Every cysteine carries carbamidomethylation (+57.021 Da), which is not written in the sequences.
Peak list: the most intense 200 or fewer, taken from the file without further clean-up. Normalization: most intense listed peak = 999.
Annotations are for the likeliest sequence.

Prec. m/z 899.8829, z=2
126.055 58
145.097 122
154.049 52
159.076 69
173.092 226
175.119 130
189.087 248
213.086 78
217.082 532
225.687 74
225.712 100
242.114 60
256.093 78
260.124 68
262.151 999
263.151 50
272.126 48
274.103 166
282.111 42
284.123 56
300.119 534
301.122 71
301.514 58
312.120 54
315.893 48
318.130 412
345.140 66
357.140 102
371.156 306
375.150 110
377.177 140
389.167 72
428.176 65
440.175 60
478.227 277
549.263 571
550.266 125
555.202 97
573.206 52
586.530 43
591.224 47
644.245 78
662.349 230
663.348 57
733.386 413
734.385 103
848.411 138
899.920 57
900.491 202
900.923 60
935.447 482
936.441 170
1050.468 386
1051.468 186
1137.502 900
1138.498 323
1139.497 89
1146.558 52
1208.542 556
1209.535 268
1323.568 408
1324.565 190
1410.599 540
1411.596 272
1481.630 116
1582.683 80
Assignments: 175.119 y1, 262.151 y2, 377.177 y3, 478.227 y4, 549.263 y5, 662.349 y6, 733.386 y7, 848.411 y8, 935.447 y9, 1050.468 y10, 1137.502 y11, 1208.542 y12, 1323.568 y13, 1410.599 y14, 1481.630 y15, 1582.683 y16, 217.082 b2, 318.130 b3, 389.167 b4, 591.224 b6, 300.119 b3-H2O, 371.156 b4-H2O, 189.087 a2, 145.097 int(TA-CO), 159.076 int(AS), 173.092 int(TA), 242.114 int(TAS-H2O), 256.093 int(ASD-H2O), 260.124 int(TAS), 274.103 int(ASD), 345.140 int(ASDA), 375.150 int(TASD), 301.122 b3-H2O isotope, 550.266 y5 isotope, 663.348 y6 isotope, 734.385 y7 isotope, 1051.468 y10 isotope, 1138.498 y11 isotope, 1139.497 y11 2nd isotope, 1209.535 y12 isotope, 1324.565 y13 isotope, 1411.596 y14 isotope
Best hit: SETASDASDSDALATDSR 99%
Calculated mass: 1797.7501 Da
Precursor error: +0.7 ppm
Explained intensity: 86%
Backbone bonds with an ion: 16 of 17
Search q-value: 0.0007
Precursor neutral mass: 1797.751 Da
Cleavage: one end was not made by the enzyme

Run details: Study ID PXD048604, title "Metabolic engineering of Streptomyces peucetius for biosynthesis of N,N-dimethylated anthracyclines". Organism of origin: Streptomyces peucetius subsp. caesius. For digestion, trypsin was used. MS/MS on Q Exactive HF, fragmentation by HCD.